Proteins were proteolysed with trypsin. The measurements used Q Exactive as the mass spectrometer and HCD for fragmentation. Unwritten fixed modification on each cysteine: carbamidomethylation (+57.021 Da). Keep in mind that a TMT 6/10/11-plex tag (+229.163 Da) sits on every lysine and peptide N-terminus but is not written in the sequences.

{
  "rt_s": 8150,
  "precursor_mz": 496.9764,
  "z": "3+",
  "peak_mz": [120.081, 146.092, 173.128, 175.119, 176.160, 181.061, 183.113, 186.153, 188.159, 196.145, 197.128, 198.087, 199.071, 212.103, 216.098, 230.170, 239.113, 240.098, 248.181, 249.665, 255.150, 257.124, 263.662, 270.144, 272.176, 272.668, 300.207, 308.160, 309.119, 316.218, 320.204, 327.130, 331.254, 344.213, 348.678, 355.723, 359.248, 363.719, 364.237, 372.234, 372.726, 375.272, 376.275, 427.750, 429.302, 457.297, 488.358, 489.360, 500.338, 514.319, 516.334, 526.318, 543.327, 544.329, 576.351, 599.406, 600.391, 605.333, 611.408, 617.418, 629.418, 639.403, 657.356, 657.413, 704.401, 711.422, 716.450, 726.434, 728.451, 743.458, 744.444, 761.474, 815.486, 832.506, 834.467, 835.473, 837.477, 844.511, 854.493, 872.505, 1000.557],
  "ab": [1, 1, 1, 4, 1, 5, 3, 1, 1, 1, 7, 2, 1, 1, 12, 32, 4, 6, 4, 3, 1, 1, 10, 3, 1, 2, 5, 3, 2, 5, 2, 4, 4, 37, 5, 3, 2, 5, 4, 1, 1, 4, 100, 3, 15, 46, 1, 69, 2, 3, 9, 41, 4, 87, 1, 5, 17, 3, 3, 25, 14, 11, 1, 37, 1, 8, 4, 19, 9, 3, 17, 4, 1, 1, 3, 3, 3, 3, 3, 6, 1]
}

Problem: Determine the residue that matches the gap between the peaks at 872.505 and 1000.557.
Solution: The observed gap, 128.052, agrees with the residue mass of glutamine (Q), 128.059.

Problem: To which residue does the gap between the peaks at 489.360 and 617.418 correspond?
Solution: The spacing comes out at 128.058. That corresponds to glutamine (Q), residue mass 128.059.

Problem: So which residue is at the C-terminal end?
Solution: K, that is, lysine.

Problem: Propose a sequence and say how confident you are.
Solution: NLSLSQQLK
Probability: 99%
Close rivals: none close

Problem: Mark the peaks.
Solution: 198.087: int SQ-18 | 216.098: int SQ | 230.170: intact tag | 257.124: int QQ | 316.218: a1 | 344.213: b1 | 359.248: y1-17 | 376.275: y1 | 429.302: a2 | 457.297: b2 | 489.360: y2 | 516.334: a3 | 526.318: b3-18 | 544.329: b3 | 599.406: y3-18 | 600.391: y3-17 | 617.418: y3 | 629.418: a4 | 639.403: b4-18 | 657.413: b4 | 716.450: a5 | 726.434: b5-18 | 728.451: y4-17 | 744.444: b5 | 815.486: y5-17 | 832.506: y5 | 844.511: a6 | 854.493: b6-18 | 872.505: b6 | 1000.557: b7

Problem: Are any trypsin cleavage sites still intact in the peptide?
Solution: Missed sites: 0.

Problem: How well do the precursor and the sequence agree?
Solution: That is an error of -0.2 ppm, since the calculated m/z is 496.9765.

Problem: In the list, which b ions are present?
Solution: b1, b2, b3, b4, b5, b6 and b7.

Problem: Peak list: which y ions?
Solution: y1, y2, y3 and y5.